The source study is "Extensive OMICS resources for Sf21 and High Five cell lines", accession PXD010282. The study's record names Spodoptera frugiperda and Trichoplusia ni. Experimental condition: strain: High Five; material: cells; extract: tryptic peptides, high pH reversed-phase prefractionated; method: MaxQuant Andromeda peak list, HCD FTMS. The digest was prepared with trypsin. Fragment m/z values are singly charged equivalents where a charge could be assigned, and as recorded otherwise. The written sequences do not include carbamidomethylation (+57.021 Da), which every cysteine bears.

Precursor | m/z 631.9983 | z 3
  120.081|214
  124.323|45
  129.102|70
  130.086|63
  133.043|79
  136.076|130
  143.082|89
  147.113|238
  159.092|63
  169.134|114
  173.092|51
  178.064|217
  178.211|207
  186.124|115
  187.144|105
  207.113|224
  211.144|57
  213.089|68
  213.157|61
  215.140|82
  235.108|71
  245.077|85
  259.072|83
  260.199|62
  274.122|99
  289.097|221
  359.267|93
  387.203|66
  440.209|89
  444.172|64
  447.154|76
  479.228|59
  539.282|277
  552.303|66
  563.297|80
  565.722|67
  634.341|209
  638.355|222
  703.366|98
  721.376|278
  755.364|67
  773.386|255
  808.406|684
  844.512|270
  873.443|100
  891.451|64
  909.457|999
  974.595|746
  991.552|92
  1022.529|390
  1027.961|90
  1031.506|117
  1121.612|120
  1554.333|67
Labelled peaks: 909.457: y9; 808.406: y8; 1022.529: y10; 721.376: y7; 539.282: int PVDQV; 773.386: b7; 147.113: y1; 207.113: a2; 638.355: int PVDQVV; 120.081: imm F; 634.341: y6; 1121.612: y11; 187.144: int LT-CO; 703.366: y7-H2O; 215.140: int LT; 563.297: y5; 235.108: b2; 129.102: y1-H2O; 755.364: b7-H2O; 552.303: y11-H2O++; 891.451: y9-H2O; 130.086: y1-NH3; 260.199: y2
Candidates:
1. FSPVDQVVLTSSADSTIK, probability 99%
Modifications: none; Elemental formula: C83H136N20O30; Precursor error: -0.0 ppm; Intensity explained: 57%; Bonds covered: 10 of 17; Observed mass: 1892.973 Da; Order not fixed by the main ion series: F1-S2, P3-V7, D14-T16